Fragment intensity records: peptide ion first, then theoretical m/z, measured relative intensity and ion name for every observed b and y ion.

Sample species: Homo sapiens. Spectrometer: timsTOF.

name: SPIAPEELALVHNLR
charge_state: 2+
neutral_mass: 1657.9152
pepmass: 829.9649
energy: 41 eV
msms:
- [288.203, 595, "y2"]
- [298.176, 999, "b3"]
- [369.213, 786, "b4"]
- [402.246, 521, "y3"]
- [466.266, 404, "b5"]
- [539.305, 257, "y4"]
- [595.309, 507, "b6"]
- [638.373, 279, "y5"]
- [751.457, 646, "y6"]
- [822.494, 705, "y7"]
- [837.435, 918, "b8"]
- [908.472, 735, "b9"]
- [935.578, 874, "y8"]
- [1064.621, 323, "y9"]
- [1120.625, 360, "b11"]
- [1193.664, 264, "y10"]
- [1257.684, 478, "b12"]
- [1290.716, 287, "y11"]
- [1361.754, 330, "y12"]
- [1474.838, 441, "y13"]

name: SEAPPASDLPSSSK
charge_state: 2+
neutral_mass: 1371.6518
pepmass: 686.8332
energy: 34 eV
msms:
- [385.172, 999, "b4"]
- [505.262, 250, "y5"]
- [618.346, 493, "y6"]
- [820.405, 427, "y8"]
- [868.405, 480, "b9"]
- [891.442, 473, "y9"]
- [965.457, 381, "b10"]
- [988.495, 329, "y10"]
- [1085.547, 230, "y11"]
- [1226.554, 434, "b13"]

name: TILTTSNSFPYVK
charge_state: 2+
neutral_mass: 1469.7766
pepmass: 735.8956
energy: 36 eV
msms:
- [328.223, 407, "b3"]
- [429.271, 403, "b4"]
- [506.297, 218, "y4"]
- [653.366, 365, "y5"]
- [740.398, 428, "y6"]
- [818.425, 243, "b8"]
- [854.441, 172, "y7"]
- [941.473, 164, "y8"]
- [965.494, 172, "b9"]
- [1042.520, 185, "y9"]
- [1143.568, 999, "y10"]
- [1225.610, 193, "b11"]
- [1256.652, 210, "y11"]

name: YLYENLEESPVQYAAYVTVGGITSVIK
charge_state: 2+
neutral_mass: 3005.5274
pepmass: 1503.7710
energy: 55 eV
msms:
- [359.265, 999, "y3"]
- [446.297, 572, "y4"]
- [547.345, 259, "y5"]
- [569.261, 282, "b4"]
- [660.429, 305, "y6"]
- [683.304, 297, "b5"]
- [774.472, 282, "y8"]
- [796.388, 587, "b6"]
- [873.540, 259, "y9"]
- [925.430, 458, "b7"]
- [974.588, 671, "y10"]
- [1054.473, 320, "b8"]
- [1141.505, 907, "b9"]
- [1236.720, 275, "y12"]
- [1337.626, 229, "b11"]
- [1378.794, 320, "y14"]
- [1465.685, 320, "b12"]
- [1699.785, 229, "b14"]

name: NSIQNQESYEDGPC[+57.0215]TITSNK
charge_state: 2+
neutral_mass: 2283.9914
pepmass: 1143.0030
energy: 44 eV
msms:
- [261.156, 423, "y2"]
- [348.188, 625, "y3"]
- [449.235, 502, "y4"]
- [557.268, 809, "b5"]
- [562.320, 999, "y5"]
- [814.369, 638, "b7"]
- [901.401, 153, "b8"]
- [920.451, 405, "y8"]
- [977.472, 821, "y9"]
- [1092.499, 398, "y10"]
- [1193.507, 227, "b10"]
- [1471.637, 221, "y13"]
- [1600.680, 668, "y14"]

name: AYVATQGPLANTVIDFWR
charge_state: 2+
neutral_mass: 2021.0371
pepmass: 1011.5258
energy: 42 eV
msms:
- [235.108, 715, "b2"]
- [334.176, 693, "b3"]
- [361.198, 569, "y2"]
- [405.213, 591, "b4"]
- [506.261, 940, "b5"]
- [508.267, 416, "y3"]
- [623.294, 999, "y4"]
- [634.320, 525, "b6"]
- [691.341, 671, "b7"]
- [736.378, 846, "y5"]
- [835.446, 314, "y6"]
- [901.478, 423, "b9"]
- [936.494, 423, "y7"]
- [972.515, 496, "b10"]
- [1050.537, 525, "y8"]
- [1086.558, 379, "b11"]
- [1121.574, 350, "y9"]
- [1187.605, 452, "b12"]
- [1286.674, 365, "b13"]
- [1331.711, 729, "y11"]
- [1388.732, 729, "y12"]
- [1399.758, 255, "b14"]
- [1516.791, 620, "y13"]
- [1617.838, 146, "y14"]

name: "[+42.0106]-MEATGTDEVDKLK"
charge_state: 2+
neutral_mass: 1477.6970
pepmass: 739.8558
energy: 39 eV
msms:
- [260.197, 458, "y2"]
- [303.101, 999, "b2"]
- [374.138, 518, "b3"]
- [388.292, 210, "y3"]
- [475.186, 401, "b4"]
- [503.319, 392, "y4"]
- [532.207, 360, "b5"]
- [602.387, 331, "y5"]
- [633.255, 177, "b6"]
- [731.430, 331, "y6"]
- [846.457, 145, "y7"]
- [877.324, 224, "b8"]
- [947.504, 420, "y8"]
- [1004.526, 583, "y9"]
- [1105.573, 210, "y10"]
- [1176.611, 271, "y11"]
- [1219.515, 177, "b11"]
- [1305.653, 173, "y12"]
- [1332.599, 126, "b12"]

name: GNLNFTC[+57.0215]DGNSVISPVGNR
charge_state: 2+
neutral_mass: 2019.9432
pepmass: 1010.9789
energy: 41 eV
msms:
- [289.162, 386, "y2"]
- [346.183, 386, "y3"]
- [542.305, 999, "y5"]
- [546.267, 298, "b5"]
- [629.337, 412, "y6"]
- [647.315, 289, "b6"]
- [742.421, 412, "y7"]
- [807.345, 219, "b7"]
- [841.489, 228, "y8"]
- [922.372, 210, "b8"]
- [928.521, 320, "y9"]
- [979.394, 250, "b9"]
- [1099.585, 206, "y11"]
- [1279.537, 329, "b12"]
- [1374.643, 289, "y13"]
- [1392.621, 153, "b13"]
- [1675.774, 206, "b16"]

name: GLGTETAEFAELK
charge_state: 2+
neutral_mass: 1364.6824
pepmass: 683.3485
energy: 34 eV
msms:
- [260.197, 723, "y2"]
- [329.182, 452, "b4"]
- [389.239, 799, "y3"]
- [458.225, 417, "b5"]
- [460.277, 511, "y4"]
- [736.388, 264, "y6"]
- [759.352, 229, "b8"]
- [807.425, 282, "y7"]
- [906.420, 464, "b9"]
- [908.472, 999, "y8"]
- [1037.515, 194, "y9"]
- [1138.563, 429, "y10"]
- [1195.584, 323, "y11"]

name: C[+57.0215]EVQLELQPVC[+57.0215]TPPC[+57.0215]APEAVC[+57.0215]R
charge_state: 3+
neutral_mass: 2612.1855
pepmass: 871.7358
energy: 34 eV
msms:
- [290.081, 272, "b2"]
- [366.179, 176, "y6 2+"]
- [389.149, 155, "b3"]
- [505.255, 163, "y4"]
- [517.208, 307, "b4"]
- [530.239, 250, "y9 2+"]
- [578.766, 999, "y10 2+"]
- [629.289, 217, "y11 2+"]
- [630.292, 399, "b5"]
- [709.305, 274, "y12 2+"]
- [731.350, 114, "y6"]
- [759.334, 125, "b6"]
- [802.388, 220, "y7"]
- [807.365, 176, "y14 2+"]
- [871.395, 239, "y15 2+"]
- [872.418, 171, "b7"]
- [927.937, 323, "y16 2+"]
- [962.418, 198, "y8"]
- [1000.477, 603, "b8"]
- [1059.471, 98, "y9"]
- [1097.530, 193, "b9"]
- [1156.524, 535, "y10"]
- [1196.598, 79, "b10"]
- [1257.571, 176, "y11"]
- [1356.629, 106, "b11"]
- [1417.602, 109, "y12"]
- [1457.676, 119, "b12"]

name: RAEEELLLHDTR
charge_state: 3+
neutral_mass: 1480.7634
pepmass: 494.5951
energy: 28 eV
msms:
- [264.630, 325, "y4 2+"]
- [276.167, 420, "y2"]
- [321.172, 124, "y5 2+"]
- [357.188, 325, "b3"]
- [364.682, 565, "b6 2+"]
- [377.714, 611, "y6 2+"]
- [391.194, 226, "y3"]
- [434.256, 81, "y7 2+"]
- [486.231, 688, "b4"]
- [498.777, 660, "y8 2+"]
- [528.253, 999, "y4"]
- [603.809, 194, "b10 2+"]
- [615.273, 275, "b5"]
- [627.820, 628, "y10 2+"]
- [641.337, 342, "y5"]
- [728.357, 424, "b6"]
- [754.421, 392, "y6"]
- [841.441, 328, "b7"]
- [954.525, 364, "b8"]
- [1325.670, 286, "y11"]